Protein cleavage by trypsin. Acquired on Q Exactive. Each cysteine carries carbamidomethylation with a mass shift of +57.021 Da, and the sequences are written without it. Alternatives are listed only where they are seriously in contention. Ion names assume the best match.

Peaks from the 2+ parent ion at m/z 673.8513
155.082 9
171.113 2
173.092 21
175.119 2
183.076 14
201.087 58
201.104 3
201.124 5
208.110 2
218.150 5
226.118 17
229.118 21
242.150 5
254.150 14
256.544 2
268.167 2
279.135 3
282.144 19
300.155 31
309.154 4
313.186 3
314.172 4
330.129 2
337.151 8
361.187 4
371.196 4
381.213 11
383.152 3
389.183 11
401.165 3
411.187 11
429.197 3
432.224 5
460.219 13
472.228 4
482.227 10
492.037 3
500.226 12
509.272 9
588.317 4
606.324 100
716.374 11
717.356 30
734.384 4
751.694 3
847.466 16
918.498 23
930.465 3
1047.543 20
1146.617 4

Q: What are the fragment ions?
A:
m/z 155.082: int PG
m/z 171.113: int AV
m/z 173.092: a2
m/z 183.076: b2-H2O
m/z 201.087: b2
m/z 201.124: y2-NH3
m/z 218.150: y2
m/z 226.118: int QP
m/z 229.118: int VE
m/z 242.150: int IQ
m/z 282.144: b3-H2O
m/z 300.155: b3
m/z 313.186: int AIQ
m/z 314.172: int EAI
m/z 381.213: y3
m/z 389.183: int PGAY
m/z 411.187: b4-H2O
m/z 429.197: b4
m/z 460.219: int PGAYA
m/z 482.227: b5-H2O
m/z 509.272: y5
m/z 606.324: y6
m/z 717.356: y7-NH3
m/z 734.384: y7
m/z 847.466: y8
m/z 918.498: y9
m/z 1047.543: y10
m/z 1146.617: y11

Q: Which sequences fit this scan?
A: EAVEAIQPGAYAK 99%

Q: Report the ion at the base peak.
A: m/z 606.324 is identified as y6, representing the last 6 residues (PGAYAK), charge 1+.

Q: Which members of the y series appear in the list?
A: y2, y3, y5, y6, y7, y8, y9, y10 and y11.

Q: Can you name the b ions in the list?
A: b2, b3 and b4.

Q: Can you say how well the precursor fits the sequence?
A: The theoretical m/z is 673.8512, which gives an error of +0.2 ppm.